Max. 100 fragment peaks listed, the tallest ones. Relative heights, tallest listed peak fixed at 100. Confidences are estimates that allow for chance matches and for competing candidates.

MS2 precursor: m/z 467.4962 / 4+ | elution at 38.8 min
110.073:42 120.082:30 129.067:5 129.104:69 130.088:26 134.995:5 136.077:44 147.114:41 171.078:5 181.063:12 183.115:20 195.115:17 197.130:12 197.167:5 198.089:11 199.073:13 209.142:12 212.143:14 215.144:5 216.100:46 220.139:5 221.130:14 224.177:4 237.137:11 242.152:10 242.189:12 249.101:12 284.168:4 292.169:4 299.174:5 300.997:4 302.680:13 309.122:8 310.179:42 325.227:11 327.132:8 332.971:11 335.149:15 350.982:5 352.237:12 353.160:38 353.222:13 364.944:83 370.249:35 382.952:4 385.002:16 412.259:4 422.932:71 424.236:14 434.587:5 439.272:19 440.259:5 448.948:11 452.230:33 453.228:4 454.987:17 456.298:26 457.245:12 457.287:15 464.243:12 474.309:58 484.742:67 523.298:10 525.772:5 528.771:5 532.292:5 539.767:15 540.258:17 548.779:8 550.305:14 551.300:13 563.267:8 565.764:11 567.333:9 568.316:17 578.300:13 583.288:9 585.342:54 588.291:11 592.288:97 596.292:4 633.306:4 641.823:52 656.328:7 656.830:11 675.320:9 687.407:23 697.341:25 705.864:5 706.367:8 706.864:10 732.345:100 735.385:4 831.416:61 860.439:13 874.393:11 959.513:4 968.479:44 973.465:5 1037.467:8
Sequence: KIQSQVSQHVGSMFYK
P(correct): 99%
Alternatives: none close
Modified residues: none; Chemical formula: C83H131N23O24S; Precursor error: +5.3 ppm; Intensity explained: 63%; Bonds covered: 13 of 15; From protein: Sterile alpha motif domain-containing protein 7 (SAMD7, Q7Z3H4); Position in protein: 380-395; Species: Homo sapiens; Observed mass: 1865.956 Da; Order taken from the database: K1-I2, S7-Q8
Annotated peaks: 110.07 = imm. H | 120.08 = imm. F | 129.10 = y1-H2O | 130.09 = y1-NH3 | 136.08 = imm. Y | 147.11 = y1 | 198.09 = int(QS-H2O) | 209.14 = int(HV-CO) | 216.10 = int(QS) | 220.14 = b4-H2O^2+ | 224.18 = b2-H2O | 237.14 = int(HV) | 242.15 = int(IQ) | 242.19 = b2 | 284.17 = b5-H2O^2+ | 292.17 = y2-H2O | 310.18 = y2 | 335.15 = int(SQH-H2O) | 352.24 = b3-H2O | 353.16 = int(SQH) | 353.22 = b3-NH3 | 370.25 = b3 | 439.27 = b4-H2O | 440.26 = b4-NH3 | 452.23 = int(VSQH) | 457.25 = y3 | 457.29 = b4 | 484.74 = y8^2+ | 539.77 = y9-H2O^2+ | 540.26 = y9-NH3^2+ | 567.33 = b5-H2O | 568.32 = b10^2+ | 583.29 = y10-H2O^2+ | 585.34 = b5 | 588.29 = y4 | 592.29 = y10^2+ | 633.31 = y11-NH3^2+ | 641.82 = y11^2+ | 675.32 = y5 | 697.34 = y12-NH3^2+ | 705.86 = b13^2+ | 706.37 = b13^2+ M+1 | 706.86 = b13^2+ M+2 | 732.35 = y6 | 831.42 = y7 | 968.48 = y8

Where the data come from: This sample is of Homo sapiens origin. How were the ions fragmented? By HCD.